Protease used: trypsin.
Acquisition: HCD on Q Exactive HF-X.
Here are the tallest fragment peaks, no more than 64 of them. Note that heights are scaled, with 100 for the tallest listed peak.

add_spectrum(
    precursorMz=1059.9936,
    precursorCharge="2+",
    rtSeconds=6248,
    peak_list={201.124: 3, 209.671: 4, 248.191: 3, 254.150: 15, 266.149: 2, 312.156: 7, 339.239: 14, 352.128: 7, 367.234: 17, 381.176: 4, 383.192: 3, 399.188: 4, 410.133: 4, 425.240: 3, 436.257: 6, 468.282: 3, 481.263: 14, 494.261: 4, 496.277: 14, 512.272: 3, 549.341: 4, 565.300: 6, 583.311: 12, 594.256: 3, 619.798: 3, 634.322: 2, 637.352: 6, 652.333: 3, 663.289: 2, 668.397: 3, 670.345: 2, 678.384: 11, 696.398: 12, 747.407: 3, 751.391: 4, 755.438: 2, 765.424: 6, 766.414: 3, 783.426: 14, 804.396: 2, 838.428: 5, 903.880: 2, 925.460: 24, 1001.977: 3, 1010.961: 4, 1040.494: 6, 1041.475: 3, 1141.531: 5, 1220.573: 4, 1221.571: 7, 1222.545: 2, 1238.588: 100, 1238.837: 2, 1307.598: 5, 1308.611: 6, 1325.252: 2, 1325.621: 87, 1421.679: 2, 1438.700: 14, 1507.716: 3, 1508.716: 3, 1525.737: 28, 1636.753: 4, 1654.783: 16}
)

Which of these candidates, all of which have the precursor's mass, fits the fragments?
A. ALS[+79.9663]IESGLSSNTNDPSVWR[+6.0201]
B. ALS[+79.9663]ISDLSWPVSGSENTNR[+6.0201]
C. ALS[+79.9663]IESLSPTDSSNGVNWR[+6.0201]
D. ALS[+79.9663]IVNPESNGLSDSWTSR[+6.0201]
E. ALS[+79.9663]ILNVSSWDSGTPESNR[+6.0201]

ALS[+79.9663]IESLSPTDSSNGVNWR[+6.0201], listed as C. Matched b and y ions stand at 5 for A, 2 for B, 15 for C, 2 for D and 2 for E.

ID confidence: firm
Interpreted peaks:
internal SL 201.124
b3-H3PO4 254.150
b3 352.128
b4-H3PO4 367.234
internal S[+79.9663]IE 410.133
y3 481.263
b5-H3PO4 496.277
b6-H3PO4 583.311
b5 594.256
y11^2+ 619.798
y5 637.352
b7-H3PO4 696.398
y6 751.391
b8-H3PO4 783.426
y7 838.428
y8 925.460
y9 1040.494
y10 1141.531
y11-H2O 1220.573
y11-NH3 1221.571
y11 1238.588
y12 1325.621
y13-NH3 1421.679
y13 1438.700
y14-H2O 1507.716
y14-NH3 1508.716
y14 1525.737
y15 1654.783